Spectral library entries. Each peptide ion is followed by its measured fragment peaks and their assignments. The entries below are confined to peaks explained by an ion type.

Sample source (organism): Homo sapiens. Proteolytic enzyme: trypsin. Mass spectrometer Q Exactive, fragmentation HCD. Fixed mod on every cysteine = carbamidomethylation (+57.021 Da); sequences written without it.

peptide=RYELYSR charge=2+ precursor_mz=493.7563
112.087 20 R-NH3 immonium
136.076 100 Y immonium
157.109 9 y1-H2O
158.092 15 y1-NH3
175.119 35 y1
245.124 9 y2-NH3
449.213 13 b3
485.245 39 parent-NH3²⁺
538.298 7 y4
562.298 12 b4
667.337 9 y5
708.331 18 b5-NH3
725.360 8 b5
830.403 19 y6
Certainty: 0.99